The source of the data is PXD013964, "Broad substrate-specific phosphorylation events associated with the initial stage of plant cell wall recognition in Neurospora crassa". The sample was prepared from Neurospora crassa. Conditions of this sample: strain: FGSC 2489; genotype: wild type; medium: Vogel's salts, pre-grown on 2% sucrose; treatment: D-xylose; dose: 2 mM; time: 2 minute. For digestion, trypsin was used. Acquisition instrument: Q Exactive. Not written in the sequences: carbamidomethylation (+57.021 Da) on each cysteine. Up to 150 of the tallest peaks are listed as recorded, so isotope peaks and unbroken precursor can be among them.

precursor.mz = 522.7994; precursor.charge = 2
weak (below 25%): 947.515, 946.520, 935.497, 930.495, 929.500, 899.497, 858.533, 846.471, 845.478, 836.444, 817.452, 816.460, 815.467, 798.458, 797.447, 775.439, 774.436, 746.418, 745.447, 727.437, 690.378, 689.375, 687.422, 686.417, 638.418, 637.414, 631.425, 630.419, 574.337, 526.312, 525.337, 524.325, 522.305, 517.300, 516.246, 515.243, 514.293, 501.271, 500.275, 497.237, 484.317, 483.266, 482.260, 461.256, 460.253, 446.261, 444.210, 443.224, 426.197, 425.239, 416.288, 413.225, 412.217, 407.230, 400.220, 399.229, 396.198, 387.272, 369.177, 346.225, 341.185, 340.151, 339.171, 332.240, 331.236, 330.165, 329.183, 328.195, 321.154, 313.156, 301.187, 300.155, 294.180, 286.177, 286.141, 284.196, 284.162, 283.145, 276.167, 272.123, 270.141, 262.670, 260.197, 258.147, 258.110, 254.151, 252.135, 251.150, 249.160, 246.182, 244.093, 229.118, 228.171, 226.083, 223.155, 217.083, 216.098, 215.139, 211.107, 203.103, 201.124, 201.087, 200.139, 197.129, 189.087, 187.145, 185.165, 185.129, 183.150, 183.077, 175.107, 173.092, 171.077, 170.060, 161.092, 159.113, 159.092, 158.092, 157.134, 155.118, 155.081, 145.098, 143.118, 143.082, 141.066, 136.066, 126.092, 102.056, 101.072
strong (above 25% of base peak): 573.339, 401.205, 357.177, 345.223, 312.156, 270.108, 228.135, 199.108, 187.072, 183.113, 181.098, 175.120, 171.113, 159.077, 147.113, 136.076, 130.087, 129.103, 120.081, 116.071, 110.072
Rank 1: DALDTLAVVK (confidence 99%)
Error: -1.9 ppm | Bonds covered: 6 of 9 | Protein: Cytochrome b-c1 complex subunit 7 (qcr7, Q871K1) | Residues whose order the peaks leave open: D1-A2, T5-L6, A7-V8
Ions assigned: 147.11 = y1, 246.18 = y2, 416.29 = y4, 630.42 = y6, 745.45 = y7, 858.53 = y8, 187.07 = b2, 300.16 = b3, 129.10 = y1-H2O, 130.09 = y1-NH3, 228.17 = y2-H2O, 727.44 = y7-H2O, 159.08 = a2, 514.29 = precursor-NH3 2+, 631.43 = y6 iso1